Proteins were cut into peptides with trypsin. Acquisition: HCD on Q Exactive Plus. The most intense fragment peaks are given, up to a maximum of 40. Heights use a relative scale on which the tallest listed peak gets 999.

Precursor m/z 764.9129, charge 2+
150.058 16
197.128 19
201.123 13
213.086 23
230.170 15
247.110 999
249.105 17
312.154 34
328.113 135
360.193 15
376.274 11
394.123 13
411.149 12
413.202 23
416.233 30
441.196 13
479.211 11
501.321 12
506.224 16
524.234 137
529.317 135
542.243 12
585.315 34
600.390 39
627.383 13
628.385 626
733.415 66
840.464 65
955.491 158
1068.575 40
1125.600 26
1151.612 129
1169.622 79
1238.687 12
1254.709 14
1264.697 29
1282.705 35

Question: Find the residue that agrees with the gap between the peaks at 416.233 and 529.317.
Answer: Observed difference: 113.084. Matching residue: leucine or isoleucine (L/I). Residue mass: 113.084.

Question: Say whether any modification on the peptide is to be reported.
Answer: Yep: a TMT 6/10/11-plex tag on the N-terminus.

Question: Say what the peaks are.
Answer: y1 +M at 150.058, y2 +P at 247.110, y3 +I at 360.193, b2 +[TMT6plex]-GE at 416.233, b3 +L at 529.317, b4 +V at 628.385, b6 +PD at 840.464, b7 +D at 955.491, b8 +I at 1068.575, b9 +T at 1169.622, b10 +I at 1282.705, b9-H2O at 1151.612, b10-H2O at 1264.697, a3 at 501.321, a4 at 600.390, a10 at 1254.709, internal-VP at 197.128, internal-PD at 213.086, internal-VPD at 312.154, internal-PDD at 328.113, internal-PDDI at 441.196, internal-PDDIT at 542.243, intact tag at 230.170

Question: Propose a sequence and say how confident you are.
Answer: [TMT6plex]-GELVPDDITIPM
Confidence: 0.99
Other possibilities: none in contention

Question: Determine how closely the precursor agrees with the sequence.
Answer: By calculation the m/z is 764.9101, which means an error of +3.6 ppm.

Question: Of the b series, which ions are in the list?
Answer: b2, b3, b4, b6, b7, b8, b9 and b10.